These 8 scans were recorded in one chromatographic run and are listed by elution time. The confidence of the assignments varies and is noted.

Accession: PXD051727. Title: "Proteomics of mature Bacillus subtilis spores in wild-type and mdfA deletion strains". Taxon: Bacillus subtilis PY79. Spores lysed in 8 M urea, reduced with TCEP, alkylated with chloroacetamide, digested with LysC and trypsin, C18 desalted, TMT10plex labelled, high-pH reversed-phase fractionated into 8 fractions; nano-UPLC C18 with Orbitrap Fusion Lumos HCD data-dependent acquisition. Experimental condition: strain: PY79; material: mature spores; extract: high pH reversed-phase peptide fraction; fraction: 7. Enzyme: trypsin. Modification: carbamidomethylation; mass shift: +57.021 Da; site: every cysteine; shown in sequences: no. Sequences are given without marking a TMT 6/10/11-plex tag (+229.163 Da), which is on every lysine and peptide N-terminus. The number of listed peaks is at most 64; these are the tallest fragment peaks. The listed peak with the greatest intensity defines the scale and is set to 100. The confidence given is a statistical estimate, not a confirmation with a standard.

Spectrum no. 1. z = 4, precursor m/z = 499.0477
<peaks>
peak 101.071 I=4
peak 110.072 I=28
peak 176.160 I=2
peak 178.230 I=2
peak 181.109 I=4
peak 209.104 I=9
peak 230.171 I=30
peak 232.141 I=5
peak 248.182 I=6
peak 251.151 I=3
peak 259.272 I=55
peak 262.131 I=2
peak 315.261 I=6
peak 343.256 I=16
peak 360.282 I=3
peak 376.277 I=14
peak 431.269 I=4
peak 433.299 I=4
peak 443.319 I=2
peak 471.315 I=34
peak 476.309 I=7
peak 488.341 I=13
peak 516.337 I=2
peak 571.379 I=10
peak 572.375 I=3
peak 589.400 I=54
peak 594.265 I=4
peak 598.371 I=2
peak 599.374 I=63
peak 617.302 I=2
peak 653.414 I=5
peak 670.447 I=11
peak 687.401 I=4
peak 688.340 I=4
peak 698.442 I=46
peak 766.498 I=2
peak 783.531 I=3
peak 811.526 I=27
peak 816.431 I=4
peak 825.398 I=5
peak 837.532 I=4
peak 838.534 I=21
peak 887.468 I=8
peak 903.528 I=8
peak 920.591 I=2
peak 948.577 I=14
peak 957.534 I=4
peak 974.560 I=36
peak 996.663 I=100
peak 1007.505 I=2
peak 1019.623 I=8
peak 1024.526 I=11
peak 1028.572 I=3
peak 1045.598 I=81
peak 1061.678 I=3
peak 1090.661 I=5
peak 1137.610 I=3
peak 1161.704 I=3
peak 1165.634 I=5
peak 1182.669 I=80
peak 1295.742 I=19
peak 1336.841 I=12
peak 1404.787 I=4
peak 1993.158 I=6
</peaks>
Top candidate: IQQVIHAAAQN(+0.98)GRK
P(correct): 0.99
Next best: n/a
Mods: deamidation on N11; Explained intensity: 66%; Backbone bonds with an ion: 11 of 13; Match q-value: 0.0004; Taxon: Bacillus subtilis
Fragment annotation: 101.071: imm. Q, 110.072: imm. H, 181.109: internal HA-28, 209.104: internal HA, 230.171: cleaved tag, 251.151: internal IH, 315.261: a1, 343.256: b1, 376.277: y1, 443.319: a2, 471.315: b2, 571.379: a3, 572.375: y3-17, 589.400: y3, 599.374: b3, 670.447: a4, 687.401: y4-17, 698.442: b4, 783.531: a5, 811.526: b5, 903.528: y6, 957.534: y7-17, 974.560: y7, 1019.623: b7, 1028.572: y8-17, 1045.598: y8, 1090.661: b8, 1161.704: b9, 1165.634: y9-17, 1182.669: y9, 1295.742: y10, 1404.787: b11

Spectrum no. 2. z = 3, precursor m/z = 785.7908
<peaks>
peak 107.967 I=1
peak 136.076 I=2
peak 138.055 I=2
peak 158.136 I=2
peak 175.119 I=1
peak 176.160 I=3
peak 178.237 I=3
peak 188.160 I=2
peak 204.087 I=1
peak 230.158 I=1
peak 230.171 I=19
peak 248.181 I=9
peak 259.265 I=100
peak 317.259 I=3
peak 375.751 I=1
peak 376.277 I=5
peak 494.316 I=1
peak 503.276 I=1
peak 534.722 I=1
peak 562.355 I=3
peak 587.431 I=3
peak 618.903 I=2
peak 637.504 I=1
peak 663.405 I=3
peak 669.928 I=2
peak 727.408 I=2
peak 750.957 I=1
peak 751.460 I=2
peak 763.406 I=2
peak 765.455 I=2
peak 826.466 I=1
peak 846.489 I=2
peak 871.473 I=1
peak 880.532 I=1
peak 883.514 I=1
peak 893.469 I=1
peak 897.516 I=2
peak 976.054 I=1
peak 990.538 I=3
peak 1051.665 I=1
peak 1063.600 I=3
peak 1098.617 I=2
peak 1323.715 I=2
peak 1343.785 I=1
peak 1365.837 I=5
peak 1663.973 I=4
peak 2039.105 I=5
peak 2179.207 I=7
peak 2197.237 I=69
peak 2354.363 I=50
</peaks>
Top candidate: KYKEEYYTWK with an M+1 precursor
P(correct): 0.90
Next best: n/a
Mods: only the fixed ones; Explained intensity: 28%; Backbone bonds with an ion: 8 of 9; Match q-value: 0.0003; Taxon: Bacillus subtilis
Fragment annotation: 136.076: imm. Y, 230.171: cleaved tag, 375.751: b2^2+, 376.277: y1, 562.355: y2, 587.431: b1, 618.903: b4^2+, 663.405: y3, 826.466: y4, 846.489: b7^2+, 1365.837: b5, 2354.363: precursor

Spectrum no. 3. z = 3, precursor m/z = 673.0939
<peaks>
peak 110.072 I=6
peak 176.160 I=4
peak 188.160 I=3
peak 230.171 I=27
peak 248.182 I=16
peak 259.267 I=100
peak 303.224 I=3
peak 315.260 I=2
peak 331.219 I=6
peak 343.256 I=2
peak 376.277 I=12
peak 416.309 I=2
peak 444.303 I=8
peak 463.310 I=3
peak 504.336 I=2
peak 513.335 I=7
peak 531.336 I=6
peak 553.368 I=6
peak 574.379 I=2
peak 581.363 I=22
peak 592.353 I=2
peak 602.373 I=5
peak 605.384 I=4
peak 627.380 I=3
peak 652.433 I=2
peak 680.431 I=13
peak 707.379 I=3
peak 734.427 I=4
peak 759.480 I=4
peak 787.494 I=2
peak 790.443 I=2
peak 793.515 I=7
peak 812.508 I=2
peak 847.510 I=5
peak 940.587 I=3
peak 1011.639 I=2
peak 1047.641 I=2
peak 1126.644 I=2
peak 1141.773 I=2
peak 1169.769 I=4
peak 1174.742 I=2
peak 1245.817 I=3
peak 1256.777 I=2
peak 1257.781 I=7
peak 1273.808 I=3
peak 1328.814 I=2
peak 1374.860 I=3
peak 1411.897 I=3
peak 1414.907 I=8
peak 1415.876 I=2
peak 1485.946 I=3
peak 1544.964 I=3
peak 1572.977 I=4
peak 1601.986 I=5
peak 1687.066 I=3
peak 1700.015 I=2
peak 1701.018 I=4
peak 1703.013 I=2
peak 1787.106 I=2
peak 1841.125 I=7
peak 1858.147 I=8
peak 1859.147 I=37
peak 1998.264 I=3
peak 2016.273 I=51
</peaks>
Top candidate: TISAPLKLETQK with an M+1 precursor
P(correct): 0.99
Next best: n/a
Mods: only the fixed ones; Explained intensity: 34%; Backbone bonds with an ion: 10 of 11; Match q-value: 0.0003; Taxon: Bacillus subtilis
Fragment annotation: 230.171: cleaved tag, 303.224: a1, 331.219: b1, 376.277: y1, 416.309: a2, 444.303: b2, 504.336: y2, 531.336: b3, 574.379: a4, 602.373: b4, 605.384: y3, 734.427: y4, 812.508: b6, 847.510: y5, 1141.773: a7, 1169.769: b7, 1411.897: b9, 1414.907: y8, 1485.946: y9, 1572.977: y10, 2016.273: precursor

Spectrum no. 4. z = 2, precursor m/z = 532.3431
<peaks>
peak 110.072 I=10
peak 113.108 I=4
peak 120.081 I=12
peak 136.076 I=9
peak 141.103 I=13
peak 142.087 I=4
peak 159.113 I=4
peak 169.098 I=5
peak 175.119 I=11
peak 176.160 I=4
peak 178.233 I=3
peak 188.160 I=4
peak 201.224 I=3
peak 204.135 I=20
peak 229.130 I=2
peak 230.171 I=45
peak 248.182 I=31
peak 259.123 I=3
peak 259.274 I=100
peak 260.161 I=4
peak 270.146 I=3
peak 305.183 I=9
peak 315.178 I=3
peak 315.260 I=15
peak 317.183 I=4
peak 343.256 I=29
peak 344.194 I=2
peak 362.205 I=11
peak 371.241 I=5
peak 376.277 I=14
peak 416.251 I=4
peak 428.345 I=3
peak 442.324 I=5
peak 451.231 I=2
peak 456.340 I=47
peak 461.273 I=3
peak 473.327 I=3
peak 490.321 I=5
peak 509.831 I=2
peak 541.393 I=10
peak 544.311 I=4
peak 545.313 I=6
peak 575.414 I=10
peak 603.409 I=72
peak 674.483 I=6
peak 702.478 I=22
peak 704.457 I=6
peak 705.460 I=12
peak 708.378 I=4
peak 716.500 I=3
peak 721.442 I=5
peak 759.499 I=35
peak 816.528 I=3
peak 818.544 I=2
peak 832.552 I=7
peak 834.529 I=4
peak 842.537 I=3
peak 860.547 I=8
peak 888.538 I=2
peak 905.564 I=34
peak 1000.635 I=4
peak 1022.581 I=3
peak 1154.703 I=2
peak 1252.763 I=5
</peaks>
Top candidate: LVVYIAR with an M+1 precursor
P(correct): 0.60
Next best: n/a
Fragment annotation: 136.076: imm. Y, 175.119: y1, 229.130: y2-17, 230.171: cleaved tag, 315.260: a1, 343.256: b1, 442.324: b2, 541.393: b3, 704.457: b4, 705.460: b4 13C

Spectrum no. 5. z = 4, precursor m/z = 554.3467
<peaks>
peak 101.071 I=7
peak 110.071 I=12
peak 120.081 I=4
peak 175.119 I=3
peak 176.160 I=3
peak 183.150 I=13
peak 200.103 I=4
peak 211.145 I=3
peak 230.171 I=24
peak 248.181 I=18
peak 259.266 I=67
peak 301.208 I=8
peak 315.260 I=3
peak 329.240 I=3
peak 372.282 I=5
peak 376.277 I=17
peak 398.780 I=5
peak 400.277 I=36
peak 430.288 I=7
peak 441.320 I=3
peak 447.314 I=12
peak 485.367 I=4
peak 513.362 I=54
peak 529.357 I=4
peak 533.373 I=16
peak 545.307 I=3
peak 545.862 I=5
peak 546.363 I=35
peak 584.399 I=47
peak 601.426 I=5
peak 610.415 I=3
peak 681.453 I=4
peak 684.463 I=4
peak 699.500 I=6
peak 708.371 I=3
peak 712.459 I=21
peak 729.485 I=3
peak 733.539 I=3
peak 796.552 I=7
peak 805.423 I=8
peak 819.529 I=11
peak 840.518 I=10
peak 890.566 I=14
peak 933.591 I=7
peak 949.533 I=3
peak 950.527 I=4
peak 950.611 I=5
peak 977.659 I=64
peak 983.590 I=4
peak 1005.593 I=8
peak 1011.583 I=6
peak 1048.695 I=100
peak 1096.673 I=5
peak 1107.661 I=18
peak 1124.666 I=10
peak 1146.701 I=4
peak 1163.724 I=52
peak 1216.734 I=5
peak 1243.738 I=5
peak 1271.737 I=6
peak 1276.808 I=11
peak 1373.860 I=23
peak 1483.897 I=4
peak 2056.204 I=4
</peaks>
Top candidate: AVIAQQPIN(+0.98)APFKK with an M+1 precursor
P(correct): 0.90
Next best: n/a
Mods: deamidation on N9; Explained intensity: 59%; Backbone bonds with an ion: 12 of 13; Taxon: Bacillus subtilis
Fragment annotation: 101.071: imm. Q, 120.081: imm. F, 183.150: internal PI-28, 200.103: internal AQ, 211.145: internal PI, 230.171: cleaved tag, 301.208: b1, 372.282: a2, 376.277: y1, 400.277: b2, 485.367: a3, 513.362: b3, 584.399: b4, 684.463: a5, 712.459: b5, 733.539: y2, 840.518: b6, 977.659: y4, 1048.695: y5, 1146.701: y6-17, 1163.724: y6, 1276.808: y7, 1373.860: y8

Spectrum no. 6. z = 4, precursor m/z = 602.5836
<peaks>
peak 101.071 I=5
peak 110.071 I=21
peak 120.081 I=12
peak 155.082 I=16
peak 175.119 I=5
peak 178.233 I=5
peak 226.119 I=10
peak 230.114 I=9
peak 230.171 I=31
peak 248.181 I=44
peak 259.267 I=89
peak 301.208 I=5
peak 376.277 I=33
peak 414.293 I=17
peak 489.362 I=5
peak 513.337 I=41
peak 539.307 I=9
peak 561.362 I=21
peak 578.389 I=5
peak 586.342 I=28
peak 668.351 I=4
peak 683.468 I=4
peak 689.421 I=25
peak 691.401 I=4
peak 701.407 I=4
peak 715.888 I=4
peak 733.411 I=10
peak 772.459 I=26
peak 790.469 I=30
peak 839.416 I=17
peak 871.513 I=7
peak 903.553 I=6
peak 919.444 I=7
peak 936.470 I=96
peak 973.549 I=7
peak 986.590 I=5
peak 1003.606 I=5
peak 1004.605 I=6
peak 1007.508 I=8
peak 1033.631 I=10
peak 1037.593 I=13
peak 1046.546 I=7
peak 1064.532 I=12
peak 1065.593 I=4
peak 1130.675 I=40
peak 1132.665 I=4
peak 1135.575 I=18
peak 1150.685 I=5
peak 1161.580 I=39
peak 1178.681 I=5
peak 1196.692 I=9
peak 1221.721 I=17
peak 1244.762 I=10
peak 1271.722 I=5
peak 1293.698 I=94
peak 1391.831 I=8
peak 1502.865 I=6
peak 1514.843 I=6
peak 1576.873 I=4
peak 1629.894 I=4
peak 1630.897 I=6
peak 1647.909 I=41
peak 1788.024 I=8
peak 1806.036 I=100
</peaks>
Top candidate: ALFQTLTQLPGAPGNEHQVR with an M+1 precursor
P(correct): 0.99
Next best: n/a
Mods: only the fixed ones; Explained intensity: 36%; Backbone bonds with an ion: 16 of 19; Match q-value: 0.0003; Taxon: Bacillus subtilis
Fragment annotation: 101.071: imm. Q, 110.071: imm. H, 120.081: imm. F, 175.119: y1, 226.119: internal PGA, 230.171: cleaved tag, 301.208: b1, 414.293: b2, 539.307: y4, 561.362: b3, 668.351: y5, 689.421: b4, 772.459: b5-18, 790.469: b5, 839.416: y7, 903.553: b6, 919.444: y8-17, 936.470: y8, 986.590: b7-18, 1004.605: b7, 1007.508: y9, 1064.532: y10, 1132.665: b8, 1161.580: y11

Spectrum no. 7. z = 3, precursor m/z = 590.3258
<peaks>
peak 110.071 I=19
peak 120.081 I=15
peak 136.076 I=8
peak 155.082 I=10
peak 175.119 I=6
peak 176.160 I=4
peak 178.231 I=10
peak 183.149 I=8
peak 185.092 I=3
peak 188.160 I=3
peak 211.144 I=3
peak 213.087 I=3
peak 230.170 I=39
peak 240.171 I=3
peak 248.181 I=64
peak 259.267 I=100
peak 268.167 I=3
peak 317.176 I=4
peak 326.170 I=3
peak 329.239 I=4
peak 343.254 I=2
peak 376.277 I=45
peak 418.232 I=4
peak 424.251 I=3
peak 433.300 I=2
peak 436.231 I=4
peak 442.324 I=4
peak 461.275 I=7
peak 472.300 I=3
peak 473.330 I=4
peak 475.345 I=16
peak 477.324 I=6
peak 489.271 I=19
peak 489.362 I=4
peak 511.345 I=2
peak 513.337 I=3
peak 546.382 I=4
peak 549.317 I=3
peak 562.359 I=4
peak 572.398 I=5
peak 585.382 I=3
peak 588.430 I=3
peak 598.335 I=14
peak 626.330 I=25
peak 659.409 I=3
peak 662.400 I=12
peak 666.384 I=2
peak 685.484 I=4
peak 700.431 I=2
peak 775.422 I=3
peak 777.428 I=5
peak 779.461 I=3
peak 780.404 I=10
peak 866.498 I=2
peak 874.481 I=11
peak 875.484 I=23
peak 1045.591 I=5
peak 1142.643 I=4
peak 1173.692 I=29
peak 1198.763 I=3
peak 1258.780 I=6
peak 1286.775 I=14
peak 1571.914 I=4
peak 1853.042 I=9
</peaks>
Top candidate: MGAHPGLPDLLGFGR with an M+2 precursor
P(correct): 0.99
Next best: n/a
Mods: only the fixed ones; Explained intensity: 34%; Backbone bonds with an ion: 10 of 14; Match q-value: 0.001; Taxon: Bacillus subtilis
Fragment annotation: 110.071: imm. H, 120.081: imm. F, 175.119: y1, 230.170: cleaved tag, 268.167: internal PGL, 326.170: internal LPD, 418.232: b2, 436.231: y4, 461.275: a3, 489.271: b3, 549.317: y5, 598.335: a4, 626.330: b4, 662.400: y6, 777.428: y7, 780.404: b6, 874.481: y8, 875.484: b7-18

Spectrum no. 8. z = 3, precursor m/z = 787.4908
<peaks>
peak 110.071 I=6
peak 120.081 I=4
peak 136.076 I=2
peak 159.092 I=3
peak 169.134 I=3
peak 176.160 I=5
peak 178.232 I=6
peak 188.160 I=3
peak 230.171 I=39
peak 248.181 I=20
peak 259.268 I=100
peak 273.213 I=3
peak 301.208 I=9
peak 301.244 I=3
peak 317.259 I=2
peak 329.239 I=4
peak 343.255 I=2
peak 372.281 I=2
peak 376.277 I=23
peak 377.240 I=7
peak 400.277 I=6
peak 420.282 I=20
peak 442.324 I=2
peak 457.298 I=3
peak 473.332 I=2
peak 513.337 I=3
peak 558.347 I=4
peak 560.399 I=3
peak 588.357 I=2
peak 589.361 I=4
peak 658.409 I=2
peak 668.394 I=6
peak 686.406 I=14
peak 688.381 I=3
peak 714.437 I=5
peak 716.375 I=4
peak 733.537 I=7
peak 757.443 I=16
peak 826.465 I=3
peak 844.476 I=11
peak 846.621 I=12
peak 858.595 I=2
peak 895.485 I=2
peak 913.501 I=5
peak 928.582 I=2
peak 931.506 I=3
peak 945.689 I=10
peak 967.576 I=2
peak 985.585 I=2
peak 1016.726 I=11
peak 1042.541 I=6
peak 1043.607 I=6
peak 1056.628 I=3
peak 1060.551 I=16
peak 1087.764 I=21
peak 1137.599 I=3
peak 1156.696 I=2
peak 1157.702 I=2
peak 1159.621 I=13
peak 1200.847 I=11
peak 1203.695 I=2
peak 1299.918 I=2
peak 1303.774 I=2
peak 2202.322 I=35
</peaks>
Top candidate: AVGTQASSEVIAAVLKK with an M+1 precursor
P(correct): 0.99
Next best: n/a
Mods: only the fixed ones; Explained intensity: 48%; Backbone bonds with an ion: 16 of 16; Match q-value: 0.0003; Taxon: Bacillus subtilis
Fragment annotation: 230.171: cleaved tag, 273.213: a1, 301.208: b1, 372.281: a2, 376.277: y1, 400.277: b2, 457.298: b3, 558.347: b4, 658.409: a5, 668.394: b5-18, 686.406: b5, 733.537: y2, 757.443: b6, 826.465: b7-18, 844.476: b7, 846.621: y3, 913.501: b8-18, 931.506: b8, 945.689: y4, 1016.726: y5, 1042.541: b9-18, 1060.551: b9, 1087.764: y6, 1159.621: b10, 1200.847: y7, 1299.918: y8